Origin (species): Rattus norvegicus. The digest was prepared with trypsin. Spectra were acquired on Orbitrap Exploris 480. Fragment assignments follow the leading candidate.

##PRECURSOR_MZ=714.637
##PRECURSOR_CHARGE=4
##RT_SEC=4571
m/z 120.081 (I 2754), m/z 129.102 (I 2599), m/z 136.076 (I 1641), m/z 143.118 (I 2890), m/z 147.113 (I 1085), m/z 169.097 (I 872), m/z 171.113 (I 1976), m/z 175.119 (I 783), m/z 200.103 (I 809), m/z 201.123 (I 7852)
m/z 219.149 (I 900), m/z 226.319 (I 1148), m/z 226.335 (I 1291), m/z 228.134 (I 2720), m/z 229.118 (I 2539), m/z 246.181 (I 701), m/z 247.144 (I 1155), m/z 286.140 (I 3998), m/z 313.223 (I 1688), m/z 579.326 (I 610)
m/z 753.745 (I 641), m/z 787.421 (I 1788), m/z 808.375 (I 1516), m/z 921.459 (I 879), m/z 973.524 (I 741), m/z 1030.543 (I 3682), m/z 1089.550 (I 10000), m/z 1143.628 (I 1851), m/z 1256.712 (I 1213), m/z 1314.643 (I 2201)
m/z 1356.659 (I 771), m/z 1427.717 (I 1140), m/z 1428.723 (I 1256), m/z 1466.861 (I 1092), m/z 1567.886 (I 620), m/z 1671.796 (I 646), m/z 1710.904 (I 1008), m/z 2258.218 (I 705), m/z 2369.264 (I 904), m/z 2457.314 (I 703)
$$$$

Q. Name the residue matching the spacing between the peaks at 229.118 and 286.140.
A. The gap equals 57.022 and corresponds to glycine (G), which has a residue mass of 57.021.

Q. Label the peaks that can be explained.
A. 136.076: imm. Y, 175.119: y1, 200.103: int(AQ), 201.123: a2, 229.118: b2, 286.140: b3, 579.326: y4, 787.421: y6, 973.524: y8, 1030.543: y9, 1143.628: y10, 1256.712: y11, 1466.861: y13, 1567.886: y14, 2258.218: y21, 2369.264: y22-17, 2457.314: y23

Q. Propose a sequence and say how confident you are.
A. DLGLAQDSATSTKTPILLGSVAHQIYR
Chance of being right: 99%
Apparently also in the isolation window: AVGIPALGFSPMNR, charge 2, m/z 715.38; its peaks: 171.113: b2, 228.134: b3, 808.375: y7, 921.459: y8, 1089.550: y10